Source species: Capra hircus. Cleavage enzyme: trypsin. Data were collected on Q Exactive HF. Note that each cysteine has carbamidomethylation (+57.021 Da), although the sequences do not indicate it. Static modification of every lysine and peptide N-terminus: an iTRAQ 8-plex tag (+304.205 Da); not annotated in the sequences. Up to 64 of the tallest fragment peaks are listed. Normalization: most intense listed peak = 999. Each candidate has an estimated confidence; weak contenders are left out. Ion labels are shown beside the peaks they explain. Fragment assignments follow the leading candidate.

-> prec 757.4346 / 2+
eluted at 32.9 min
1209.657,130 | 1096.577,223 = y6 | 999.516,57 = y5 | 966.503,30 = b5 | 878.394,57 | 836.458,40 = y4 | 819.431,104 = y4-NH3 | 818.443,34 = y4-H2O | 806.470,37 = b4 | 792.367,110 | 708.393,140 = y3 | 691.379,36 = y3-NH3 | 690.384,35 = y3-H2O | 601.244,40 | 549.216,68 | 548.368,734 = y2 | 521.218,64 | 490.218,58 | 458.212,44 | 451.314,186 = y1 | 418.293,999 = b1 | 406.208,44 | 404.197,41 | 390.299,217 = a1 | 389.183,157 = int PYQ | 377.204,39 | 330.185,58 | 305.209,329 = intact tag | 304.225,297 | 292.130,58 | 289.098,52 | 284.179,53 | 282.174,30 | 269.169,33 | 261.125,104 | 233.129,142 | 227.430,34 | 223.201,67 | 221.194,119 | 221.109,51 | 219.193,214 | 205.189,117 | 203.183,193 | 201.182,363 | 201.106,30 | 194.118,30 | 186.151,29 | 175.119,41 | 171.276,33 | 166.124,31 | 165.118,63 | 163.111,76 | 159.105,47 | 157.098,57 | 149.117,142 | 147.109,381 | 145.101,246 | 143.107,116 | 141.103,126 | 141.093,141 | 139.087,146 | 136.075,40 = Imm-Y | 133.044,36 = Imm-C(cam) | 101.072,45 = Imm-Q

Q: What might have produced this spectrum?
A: LPYQCPK
ID confidence: 99%

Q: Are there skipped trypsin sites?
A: Zero.

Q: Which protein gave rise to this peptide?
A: Complement factor I (CFI, A0A452DTU9), residues 137 to 143; the same sequence is also encoded elsewhere (other genes: 1).